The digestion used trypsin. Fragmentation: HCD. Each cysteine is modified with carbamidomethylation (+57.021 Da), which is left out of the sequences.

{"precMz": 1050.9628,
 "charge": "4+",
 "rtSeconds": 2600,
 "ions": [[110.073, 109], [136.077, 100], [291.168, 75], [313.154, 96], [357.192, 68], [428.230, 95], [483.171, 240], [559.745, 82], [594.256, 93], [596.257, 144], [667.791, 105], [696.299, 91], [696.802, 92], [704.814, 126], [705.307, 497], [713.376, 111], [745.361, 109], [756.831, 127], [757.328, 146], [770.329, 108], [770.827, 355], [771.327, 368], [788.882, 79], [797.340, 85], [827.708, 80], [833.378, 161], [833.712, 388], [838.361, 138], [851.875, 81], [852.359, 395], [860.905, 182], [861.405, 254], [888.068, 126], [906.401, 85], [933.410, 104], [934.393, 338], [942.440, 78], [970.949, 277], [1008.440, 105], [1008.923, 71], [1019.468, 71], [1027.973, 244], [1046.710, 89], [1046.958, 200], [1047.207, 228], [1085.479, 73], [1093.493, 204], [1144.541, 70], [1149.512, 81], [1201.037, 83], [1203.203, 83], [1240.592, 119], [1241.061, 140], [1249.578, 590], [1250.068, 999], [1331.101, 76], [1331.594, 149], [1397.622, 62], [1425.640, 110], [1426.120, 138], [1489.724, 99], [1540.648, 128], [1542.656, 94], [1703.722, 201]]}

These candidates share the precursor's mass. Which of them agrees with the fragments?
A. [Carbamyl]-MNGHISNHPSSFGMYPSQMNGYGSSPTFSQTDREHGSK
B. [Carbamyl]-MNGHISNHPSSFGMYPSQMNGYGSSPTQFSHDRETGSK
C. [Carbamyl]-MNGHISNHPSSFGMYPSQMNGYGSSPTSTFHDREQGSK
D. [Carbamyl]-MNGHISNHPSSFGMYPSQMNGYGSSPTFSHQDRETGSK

Answer: A
Matched b and y fragment ions: 27 for A, 24 for B, 24 for C and 25 for D.

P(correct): 99%
Marked peaks: y3+ = 291.168, y4+ = 428.230, y6+ = 713.376, y6++ = 357.192, y10+ = 1144.541, y13+ = 1489.724, y13++ = 745.361, y14++ = 788.882, y16++ = 860.905, y17++ = 942.440, y18++ = 970.949, y19++ = 1027.973, y20++ = 1093.493, y22++ = 1201.037, y23++ = 1249.578, y23+++ = 833.378, y24++ = 1331.101, b5+ = 596.257, b7+ = 797.340, b8+ = 934.393, b10++ = 559.745, b13++ = 705.307, b14+ = 1540.648, b14++ = 770.827, b15+ = 1703.722, b15++ = 852.359, b18++ = 1008.440, y19-NH3++ = 1019.468, y23-NH3++ = 1241.061, b11-H2O++ = 594.256, b12-H2O++ = 667.791, b13-H2O++ = 696.299, b13-NH3++ = 696.802, precursor-NH3++++ = 1046.710, PSQ internal = 313.154, imm(H) = 110.073, imm(Y) = 136.077, b14++ M+1 = 771.327, y23+++ M+1 = 833.712, y16++ M+1 = 861.405, precursor-NH3++++ M+1 = 1046.958, precursor-NH3++++ M+2 = 1047.207, y24++ M+1 = 1331.594